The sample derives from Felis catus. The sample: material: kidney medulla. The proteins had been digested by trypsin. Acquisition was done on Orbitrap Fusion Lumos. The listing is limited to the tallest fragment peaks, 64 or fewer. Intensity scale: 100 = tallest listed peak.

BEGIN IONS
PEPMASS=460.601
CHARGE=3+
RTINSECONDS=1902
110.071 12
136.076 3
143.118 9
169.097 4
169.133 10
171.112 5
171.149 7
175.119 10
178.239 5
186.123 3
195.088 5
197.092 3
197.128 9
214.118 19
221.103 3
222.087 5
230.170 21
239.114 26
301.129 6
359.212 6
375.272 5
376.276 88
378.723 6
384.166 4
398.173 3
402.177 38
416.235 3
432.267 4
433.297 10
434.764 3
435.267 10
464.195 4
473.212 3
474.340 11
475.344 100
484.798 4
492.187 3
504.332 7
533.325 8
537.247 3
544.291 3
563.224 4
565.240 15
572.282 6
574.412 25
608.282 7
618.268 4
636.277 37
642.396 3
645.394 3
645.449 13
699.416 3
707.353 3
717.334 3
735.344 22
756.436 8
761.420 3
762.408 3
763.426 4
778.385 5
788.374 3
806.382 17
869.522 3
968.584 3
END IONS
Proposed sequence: THYYAVAVVK(+229.16) 0.99
Chemical formula: C63[13C]4H103N14[15N]O16; Theoretical neutral mass: 1378.7812 Da; Backbone bonds with an ion: 8 of 9; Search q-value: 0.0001; Neutral mass: 1378.781 Da; Order not shown by the fragments: T1-H2
Labelled peaks: y1+ +K(+229.16) at 376.276, y2+ +V at 475.344, y3+ +V at 574.412, y4+ +A at 645.449, b2+ +TH at 239.114, b3+ +Y at 402.177, b4+ +Y at 565.240, b5+ +A at 636.277, b6+ +V at 735.344, b7+ +A at 806.382, b2-H2O+ at 221.103, b3-H2O+ at 384.166, b5-H2O+ at 618.268, b6-H2O+ at 717.334, b7-H2O+ at 788.374, a4+ at 537.247, a5+ at 608.282, a6+ at 707.353, a7+ at 778.385, internal AV-CO at 143.118, internal AV at 171.112, internal HY at 301.129, internal YYA at 398.173, internal HYY at 464.195, imm(H) at 110.071, imm(Y) at 136.076, tag ion at 230.170